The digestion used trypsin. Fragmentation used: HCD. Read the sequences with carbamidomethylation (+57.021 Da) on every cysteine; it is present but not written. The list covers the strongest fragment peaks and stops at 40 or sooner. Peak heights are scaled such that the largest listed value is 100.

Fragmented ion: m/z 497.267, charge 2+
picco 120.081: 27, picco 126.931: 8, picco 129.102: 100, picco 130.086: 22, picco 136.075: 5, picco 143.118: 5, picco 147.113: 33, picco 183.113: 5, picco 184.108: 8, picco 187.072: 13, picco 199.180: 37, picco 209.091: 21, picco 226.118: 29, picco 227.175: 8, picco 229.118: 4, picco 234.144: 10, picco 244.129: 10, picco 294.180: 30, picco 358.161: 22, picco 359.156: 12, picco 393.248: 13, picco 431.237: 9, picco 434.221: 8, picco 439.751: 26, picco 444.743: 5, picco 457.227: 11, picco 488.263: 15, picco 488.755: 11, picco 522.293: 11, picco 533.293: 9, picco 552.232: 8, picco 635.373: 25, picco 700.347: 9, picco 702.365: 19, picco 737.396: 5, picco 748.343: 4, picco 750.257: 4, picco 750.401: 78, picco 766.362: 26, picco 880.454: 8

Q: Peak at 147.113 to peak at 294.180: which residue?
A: The spacing comes out at 147.067. That corresponds to phenylalanine (F), residue mass 147.068.

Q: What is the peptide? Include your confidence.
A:
1. DKDLEVFK 0.99

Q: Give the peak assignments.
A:
120.081  imm F
129.102  y1-H2O
130.086  y1-NH3
147.113  y1
226.118  b2-H2O
229.118  int DL
244.129  b2
294.180  y2
358.161  int DLE
359.156  b3
393.248  y3
431.237  y7-NH3^2
439.751  y7^2
457.227  int DLEV
488.263  precursor-H2O^2
488.755  precursor-NH3^2
522.293  y4
635.373  y5
700.347  b6
750.401  y6